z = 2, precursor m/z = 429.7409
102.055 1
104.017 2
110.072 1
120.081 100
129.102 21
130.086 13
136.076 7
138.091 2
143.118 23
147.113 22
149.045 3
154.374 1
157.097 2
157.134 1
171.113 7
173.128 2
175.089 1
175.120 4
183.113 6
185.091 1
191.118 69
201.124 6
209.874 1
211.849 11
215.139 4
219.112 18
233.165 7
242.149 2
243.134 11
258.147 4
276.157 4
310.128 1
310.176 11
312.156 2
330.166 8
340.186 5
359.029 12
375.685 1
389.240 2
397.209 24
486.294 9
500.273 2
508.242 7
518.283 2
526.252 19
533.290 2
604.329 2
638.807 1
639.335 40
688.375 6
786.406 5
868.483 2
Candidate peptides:
1) AVAMPLEK (0.99)
PTMs: none
Molecular formula: C38H67N9O11S
Calculated monoisotopic mass: 857.4681 Da
Precursor error: -1.0 ppm
Intensity explained: 22%
Cleavages seen: 6 of 7
Order not shown by the fragments: A1-V2
Annotation: y(1)+ = 147.113 | y(2)+ = 276.157 | y(3)+ = 389.240 | y(4)+ = 486.294 | y(6)+ = 688.375 | b(2)+ = 171.113 | b(3)+ = 242.149 | y(1)-H2O+ = 129.102 | y(1)-NH3+ = 130.086 | y(2)-H2O+ = 258.147 | a(2)+ = 143.118 | imm E = 102.055

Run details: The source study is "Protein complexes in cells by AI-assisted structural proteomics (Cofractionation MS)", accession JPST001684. Organism of origin: Bacillus subtilis subsp. subtilis str. 168. The sample: strain: 168. The protease here was trypsin. Run on Q Exactive.